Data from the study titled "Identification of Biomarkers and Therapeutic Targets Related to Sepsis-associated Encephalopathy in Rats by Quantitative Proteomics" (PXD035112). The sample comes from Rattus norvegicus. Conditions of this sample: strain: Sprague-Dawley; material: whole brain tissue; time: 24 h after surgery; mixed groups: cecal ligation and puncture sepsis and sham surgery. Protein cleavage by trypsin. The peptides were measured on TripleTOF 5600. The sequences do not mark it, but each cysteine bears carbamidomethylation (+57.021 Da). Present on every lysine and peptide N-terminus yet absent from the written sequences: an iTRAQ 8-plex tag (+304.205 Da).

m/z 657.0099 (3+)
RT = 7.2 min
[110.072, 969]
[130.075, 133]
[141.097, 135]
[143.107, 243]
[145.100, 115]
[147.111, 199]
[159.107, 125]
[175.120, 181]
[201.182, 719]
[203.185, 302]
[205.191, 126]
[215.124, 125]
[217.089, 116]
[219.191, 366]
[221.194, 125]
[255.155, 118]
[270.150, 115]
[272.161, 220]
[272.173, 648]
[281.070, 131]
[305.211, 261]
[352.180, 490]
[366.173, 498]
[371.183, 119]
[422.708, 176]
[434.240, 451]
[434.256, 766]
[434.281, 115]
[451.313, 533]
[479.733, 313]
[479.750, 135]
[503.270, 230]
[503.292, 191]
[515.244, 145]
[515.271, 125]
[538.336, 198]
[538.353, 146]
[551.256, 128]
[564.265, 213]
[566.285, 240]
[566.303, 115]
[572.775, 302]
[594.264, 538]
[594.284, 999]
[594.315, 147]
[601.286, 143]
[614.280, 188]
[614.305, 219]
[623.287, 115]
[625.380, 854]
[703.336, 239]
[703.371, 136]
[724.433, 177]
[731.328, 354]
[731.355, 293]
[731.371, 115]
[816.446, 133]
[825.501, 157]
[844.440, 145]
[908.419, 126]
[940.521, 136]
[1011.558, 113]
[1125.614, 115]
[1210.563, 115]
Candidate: ECHLNADTVSSK 99%
Chemical formula: C68[13C]14H137N23[15N]2O28S
Calculated monoisotopic mass: 1968.0196 Da
Explained intensity: 46%
Bond coverage: 11 of 11
From protein: AP-2 complex subunit beta (Ap2b1, P62944)
Organism: Rattus norvegicus
Annotated peaks:
m/z 110.072: Imm-H
m/z 305.211: whole tag
m/z 366.173: b3^2
m/z 434.256: b1
m/z 451.313: y1
m/z 479.733: b5^2
m/z 538.353: y2
m/z 564.265: b7-NH3^2
m/z 566.285: a2
m/z 572.775: b7^2
m/z 594.284: b2
m/z 614.280: b8-H2O^2
m/z 623.287: b8^2
m/z 625.380: y3
m/z 703.336: a3
m/z 731.355: b3
m/z 825.501: y5
m/z 844.440: b4
m/z 940.521: y6
m/z 1011.558: y7
m/z 1125.614: y8